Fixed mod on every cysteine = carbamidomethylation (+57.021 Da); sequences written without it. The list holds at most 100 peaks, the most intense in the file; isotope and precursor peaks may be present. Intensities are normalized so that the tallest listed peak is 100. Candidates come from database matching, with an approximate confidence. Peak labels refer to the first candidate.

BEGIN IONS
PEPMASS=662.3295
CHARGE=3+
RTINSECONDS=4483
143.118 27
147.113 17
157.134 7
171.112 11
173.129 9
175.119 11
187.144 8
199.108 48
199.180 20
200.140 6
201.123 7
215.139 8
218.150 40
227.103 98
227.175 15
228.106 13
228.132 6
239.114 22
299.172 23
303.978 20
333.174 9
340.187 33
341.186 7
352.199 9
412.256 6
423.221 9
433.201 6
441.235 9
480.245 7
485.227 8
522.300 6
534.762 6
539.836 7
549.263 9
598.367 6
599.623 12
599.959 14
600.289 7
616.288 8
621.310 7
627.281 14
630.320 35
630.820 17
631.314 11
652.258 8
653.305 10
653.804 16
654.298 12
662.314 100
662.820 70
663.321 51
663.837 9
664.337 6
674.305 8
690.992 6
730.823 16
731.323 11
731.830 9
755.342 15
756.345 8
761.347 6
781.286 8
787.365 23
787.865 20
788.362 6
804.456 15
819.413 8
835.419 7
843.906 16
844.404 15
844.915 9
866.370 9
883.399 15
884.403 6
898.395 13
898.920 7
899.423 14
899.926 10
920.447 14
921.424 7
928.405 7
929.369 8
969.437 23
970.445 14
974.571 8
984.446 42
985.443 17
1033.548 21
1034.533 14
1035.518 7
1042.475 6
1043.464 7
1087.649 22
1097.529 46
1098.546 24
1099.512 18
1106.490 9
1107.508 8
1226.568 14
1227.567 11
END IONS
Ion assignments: 143.118 [a2]; 787.365 [y13^2]; 299.172 [b3]; 969.437 [y8]; 787.865 [y13^2 isotope]; 843.906 [y14^2]; 730.823 [y12^2]; 844.404 [y14^2 isotope]; 899.423 [y15-17^2]; 970.445 [y8 isotope]; 898.395 [y7]; 171.112 [b2]; 731.323 [y12^2 isotope]; 175.119 [y1]; 899.926 [y15-17^2 isotope]; 731.830 [y12^2 2nd isotope]; 616.288 [y10^2]; 485.227 [y8^2]; 534.762 [y9^2]; 761.347 [y6]; 412.256 [b4]; 788.362 [y13^2 2nd isotope]
Candidate: GIQLLNDYVAHNDIEDR
Assignment confidence: almost certain, 99%
PTMs: none | Molecular formula: C85H133N25O30 | Calculated mass: 1983.9650 Da | Precursor error: +0.8 ppm | Share of listed intensity explained: 19% | Protein: Inter-alpha-trypsin inhibitor heavy chain H5 (ITIH5, A2VE29) | Taxon: Bos taurus | Residues the ladder does not order: G1-I2, N6-D7, N12-D16

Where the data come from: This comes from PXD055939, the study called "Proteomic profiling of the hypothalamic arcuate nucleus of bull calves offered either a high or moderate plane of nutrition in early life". This one is from Bos taurus. Sample conditions: material: hypothalamic arcuate nucleus. The enzyme used for digestion was trypsin. Instrument: Q Exactive HF; fragmentation: HCD.